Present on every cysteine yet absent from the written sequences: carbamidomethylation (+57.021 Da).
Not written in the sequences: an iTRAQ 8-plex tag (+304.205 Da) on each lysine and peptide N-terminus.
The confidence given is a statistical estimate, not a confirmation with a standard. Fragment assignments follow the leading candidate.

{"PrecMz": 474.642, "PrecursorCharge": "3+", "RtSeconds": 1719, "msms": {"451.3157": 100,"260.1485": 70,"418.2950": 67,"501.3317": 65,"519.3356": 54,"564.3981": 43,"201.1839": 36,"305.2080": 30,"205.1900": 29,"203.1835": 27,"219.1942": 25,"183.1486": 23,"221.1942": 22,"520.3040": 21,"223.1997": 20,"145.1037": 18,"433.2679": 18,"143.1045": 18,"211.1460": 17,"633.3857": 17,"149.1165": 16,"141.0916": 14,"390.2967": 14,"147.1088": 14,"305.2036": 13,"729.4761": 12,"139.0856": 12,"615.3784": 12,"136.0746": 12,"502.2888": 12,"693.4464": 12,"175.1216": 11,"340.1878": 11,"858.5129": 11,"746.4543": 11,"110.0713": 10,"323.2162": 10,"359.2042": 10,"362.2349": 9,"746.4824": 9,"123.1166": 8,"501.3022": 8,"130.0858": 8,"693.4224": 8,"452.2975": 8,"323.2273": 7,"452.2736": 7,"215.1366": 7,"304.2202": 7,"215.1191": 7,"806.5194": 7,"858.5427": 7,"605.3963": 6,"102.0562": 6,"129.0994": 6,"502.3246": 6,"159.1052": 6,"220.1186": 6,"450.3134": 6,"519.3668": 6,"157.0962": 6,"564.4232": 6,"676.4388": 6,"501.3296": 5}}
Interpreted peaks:
305.21: tag ion
390.30: a1
418.30: b1
451.32: y1
452.30: y5^2
501.33: b2-H2O
519.34: b2
564.40: y2
693.45: y3
729.48: b4
806.52: y4
858.51: b5
Peptide matches:
* LTPLELK | medium, 80%
* ITPLEIK | very low, 15%
These differ only by I and L, which have the same mass.
Measured neutral mass: 1420.904 Da

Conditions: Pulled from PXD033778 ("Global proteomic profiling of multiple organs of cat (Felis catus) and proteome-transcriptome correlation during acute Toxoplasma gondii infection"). The sample is from Felis catus. The sample: time: 7 days post-infection. The enzyme used for digestion was trypsin. MS used: TripleTOF 5600.